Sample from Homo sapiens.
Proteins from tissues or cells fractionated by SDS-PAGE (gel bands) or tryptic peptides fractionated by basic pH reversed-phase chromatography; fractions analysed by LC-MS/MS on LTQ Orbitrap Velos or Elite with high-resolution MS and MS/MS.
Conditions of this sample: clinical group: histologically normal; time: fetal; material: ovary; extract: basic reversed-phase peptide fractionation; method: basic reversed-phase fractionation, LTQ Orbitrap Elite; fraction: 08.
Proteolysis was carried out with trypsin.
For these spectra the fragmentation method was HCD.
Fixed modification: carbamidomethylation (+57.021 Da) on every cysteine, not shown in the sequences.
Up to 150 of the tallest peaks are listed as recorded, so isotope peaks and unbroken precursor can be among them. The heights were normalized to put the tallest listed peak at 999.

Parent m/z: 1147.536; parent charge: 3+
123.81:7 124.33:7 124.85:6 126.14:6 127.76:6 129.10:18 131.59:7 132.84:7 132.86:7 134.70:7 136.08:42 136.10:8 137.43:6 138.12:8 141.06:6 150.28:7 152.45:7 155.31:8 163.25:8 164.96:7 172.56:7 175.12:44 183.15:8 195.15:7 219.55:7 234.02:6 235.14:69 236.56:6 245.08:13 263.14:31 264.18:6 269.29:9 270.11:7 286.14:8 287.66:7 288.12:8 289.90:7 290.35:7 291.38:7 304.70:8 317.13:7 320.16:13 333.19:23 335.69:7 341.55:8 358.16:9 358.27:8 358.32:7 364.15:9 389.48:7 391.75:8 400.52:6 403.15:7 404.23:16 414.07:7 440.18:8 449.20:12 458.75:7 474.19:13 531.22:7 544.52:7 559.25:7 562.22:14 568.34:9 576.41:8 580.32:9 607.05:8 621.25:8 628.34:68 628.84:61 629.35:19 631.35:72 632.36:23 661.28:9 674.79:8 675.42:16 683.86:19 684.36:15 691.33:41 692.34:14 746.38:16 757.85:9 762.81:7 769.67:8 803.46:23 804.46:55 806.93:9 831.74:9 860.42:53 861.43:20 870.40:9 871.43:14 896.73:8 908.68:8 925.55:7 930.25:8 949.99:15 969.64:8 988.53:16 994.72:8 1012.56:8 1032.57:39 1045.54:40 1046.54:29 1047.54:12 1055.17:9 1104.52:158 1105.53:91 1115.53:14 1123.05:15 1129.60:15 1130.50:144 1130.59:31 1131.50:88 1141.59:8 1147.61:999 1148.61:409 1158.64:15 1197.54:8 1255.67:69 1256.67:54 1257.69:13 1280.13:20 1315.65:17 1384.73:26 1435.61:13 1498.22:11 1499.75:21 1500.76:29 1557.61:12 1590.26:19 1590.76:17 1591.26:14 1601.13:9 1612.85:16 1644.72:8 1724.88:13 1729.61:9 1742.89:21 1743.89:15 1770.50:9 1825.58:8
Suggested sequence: YVGETDFAKGEWCGVELDEPLGKNDGAVAGTR, probability 99%
Modifications: only the fixed ones; Formula: C149H226N40O52S; Calculated monoisotopic mass: 3439.5990 Da; Bonds covered: 19 of 31; From protein: CAP-Gly domain-containing linker protein 2 (CLIP2, Q9UDT6); Organism: Homo sapiens; Residues whose order the peaks leave open: Y1-V2, T5-E11, W12-V15, A27-V28, G30-T31
Peak identities: 136.08 [imm(Y)]; 175.12 [y1]; 235.14 [a2]; 263.14 [b2]; 270.11 [GET-H2O internal]; 286.14 [VGE internal]; 287.66 [y6²⁺]; 288.12 [GET internal]; 317.13 [CGV internal]; 320.16 [b3]; 333.19 [y3]; 358.16 [ELD internal]; 364.15 [TDF internal]; 403.15 [GETD internal]; 404.23 [y4]; 449.20 [b4]; 628.34 [y13²⁺]; 628.84 [y13²⁺+i]; 629.35 [y13²⁺+2i]; 631.35 [y7]; 632.36 [y7+i]; 683.86 [y14-H2O²⁺]; 684.36 [y14-H2O²⁺+i]; 746.38 [y8]; 806.93 [y16²⁺]; 860.42 [y9]; 861.43 [y9+i]; 871.43 [y17²⁺]; 988.53 [y10]; 1045.54 [y11]; 1046.54 [y11+i]; 1047.54 [y11+2i]; 1141.59 [y12-NH3]; 1158.64 [y12]; 1197.54 [b11]; 1255.67 [y13]; 1256.67 [y13+i]; 1384.73 [y14]; 1499.75 [y15]; 1500.76 [y15+i]; 1612.85 [y16]